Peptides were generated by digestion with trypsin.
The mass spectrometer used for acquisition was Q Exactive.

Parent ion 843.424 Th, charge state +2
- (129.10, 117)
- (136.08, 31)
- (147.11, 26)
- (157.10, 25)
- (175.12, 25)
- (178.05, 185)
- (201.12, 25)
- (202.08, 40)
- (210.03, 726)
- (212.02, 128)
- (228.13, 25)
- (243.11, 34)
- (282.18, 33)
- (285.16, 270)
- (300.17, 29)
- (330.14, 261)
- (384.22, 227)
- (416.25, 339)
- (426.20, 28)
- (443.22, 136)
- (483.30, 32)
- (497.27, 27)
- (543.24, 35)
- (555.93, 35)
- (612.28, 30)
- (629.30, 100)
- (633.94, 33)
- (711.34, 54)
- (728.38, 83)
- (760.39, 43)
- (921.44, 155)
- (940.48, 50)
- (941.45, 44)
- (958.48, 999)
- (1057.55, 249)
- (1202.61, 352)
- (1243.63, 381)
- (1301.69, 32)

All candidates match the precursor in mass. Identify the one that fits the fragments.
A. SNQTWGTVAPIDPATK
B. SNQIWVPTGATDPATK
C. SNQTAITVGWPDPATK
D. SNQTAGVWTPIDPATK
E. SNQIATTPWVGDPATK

Selected: B, SNQIWVPTGATDPATK.

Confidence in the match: 0.90
Peak assignments: 129.10 [y1-H2O], 147.11 [y1], 202.08 [b2], 243.11 [int. NQ], 300.17 [int. IW], 330.14 [b3], 416.25 [y4], 426.20 [b4-NH3], 443.22 [b4], 543.24 [int. PTGATD], 612.28 [b5-NH3], 629.30 [b5], 711.34 [b6-NH3], 728.38 [b6], 760.39 [y8], 940.48 [y10-H2O], 941.45 [y10-NH3], 958.48 [y10], 1057.55 [y11], 1243.63 [y12]